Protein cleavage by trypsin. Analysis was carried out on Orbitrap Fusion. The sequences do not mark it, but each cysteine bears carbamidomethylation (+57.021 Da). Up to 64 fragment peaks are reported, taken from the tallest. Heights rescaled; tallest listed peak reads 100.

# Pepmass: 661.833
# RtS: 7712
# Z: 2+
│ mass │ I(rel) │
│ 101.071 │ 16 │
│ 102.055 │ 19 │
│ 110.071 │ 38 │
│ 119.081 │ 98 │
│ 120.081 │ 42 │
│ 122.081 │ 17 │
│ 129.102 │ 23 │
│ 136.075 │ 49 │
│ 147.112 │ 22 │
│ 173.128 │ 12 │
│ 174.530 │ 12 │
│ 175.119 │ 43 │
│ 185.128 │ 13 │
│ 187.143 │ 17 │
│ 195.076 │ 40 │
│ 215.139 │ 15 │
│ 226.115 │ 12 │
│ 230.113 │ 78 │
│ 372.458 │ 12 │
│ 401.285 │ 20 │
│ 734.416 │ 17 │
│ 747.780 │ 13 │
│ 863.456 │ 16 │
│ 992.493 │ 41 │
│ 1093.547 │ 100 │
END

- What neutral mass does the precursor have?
  It comes to 1321.651 Da, via (m/z − 1.00728) × 2.

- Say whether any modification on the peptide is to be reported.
  No, there is none to report.

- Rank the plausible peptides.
  TQTEEAFDILR, secure

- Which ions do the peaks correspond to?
    1093.55 y9
  230.11 b2
  175.12 y1
  120.08 F immonium
  992.49 y8
  401.29 y3
  102.06 E immonium
  734.42 y6
  863.46 y7
  101.07 Q immonium